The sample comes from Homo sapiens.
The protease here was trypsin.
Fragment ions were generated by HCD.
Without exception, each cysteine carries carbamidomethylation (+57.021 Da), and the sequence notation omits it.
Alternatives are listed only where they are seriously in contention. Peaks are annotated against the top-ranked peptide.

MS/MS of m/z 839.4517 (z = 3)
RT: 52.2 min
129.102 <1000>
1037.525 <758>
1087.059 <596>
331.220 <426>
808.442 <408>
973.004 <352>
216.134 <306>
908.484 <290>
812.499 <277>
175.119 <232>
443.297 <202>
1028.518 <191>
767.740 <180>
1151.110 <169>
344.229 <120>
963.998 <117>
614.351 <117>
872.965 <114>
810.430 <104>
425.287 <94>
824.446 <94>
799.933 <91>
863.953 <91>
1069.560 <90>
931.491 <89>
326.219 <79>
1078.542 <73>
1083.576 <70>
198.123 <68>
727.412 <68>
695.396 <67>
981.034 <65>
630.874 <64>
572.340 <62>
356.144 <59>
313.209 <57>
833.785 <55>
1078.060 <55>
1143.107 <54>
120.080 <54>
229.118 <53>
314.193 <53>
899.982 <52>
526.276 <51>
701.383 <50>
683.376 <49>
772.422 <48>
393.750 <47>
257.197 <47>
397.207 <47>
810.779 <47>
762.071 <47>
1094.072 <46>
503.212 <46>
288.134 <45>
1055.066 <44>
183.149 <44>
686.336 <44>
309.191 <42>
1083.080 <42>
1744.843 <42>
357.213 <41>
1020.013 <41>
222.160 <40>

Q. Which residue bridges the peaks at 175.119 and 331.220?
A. gap=156.101; residue=arginine (R); residue mass=156.101

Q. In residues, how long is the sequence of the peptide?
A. The peptide is 21 residues long.

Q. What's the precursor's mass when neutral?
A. 2515.333 Da [(m/z − 1.00728) × 3].

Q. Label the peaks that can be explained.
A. 175.119 y1+, 331.220 y2+, 393.750 y6++, 630.874 y10++, 695.396 y11++, 808.442 y13++, 872.965 y14++, 908.484 y15++, 973.004 y16++, 1037.525 y17++, 1087.059 y18++, 1151.110 y19++, 767.740 y19+++, 216.134 b2+, 344.229 b3+, 443.297 b4+, 572.340 b5+, 701.383 b6+, 772.422 b7+, 313.209 y2-H2O+, 314.193 y2-NH3+, 799.933 y13-NH3++, 863.953 y14-H2O++, 963.998 y16-H2O++, 1028.518 y17-H2O++, 1078.060 y18-H2O++, 1078.542 y18-NH3++, 198.123 b2-H2O+, 326.219 b3-H2O+, 425.287 b4-H2O+, 683.376 b6-H2O+, 229.118 int. VE, 257.197 int. KK, 356.144 int. EPE, 357.213 int. KVE, 503.212 int. PEEF, 120.080 Imm-F

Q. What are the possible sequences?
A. SKKVEEAEPEEFVVEKVLDRR
P(correct): 0.99
Other candidates: none found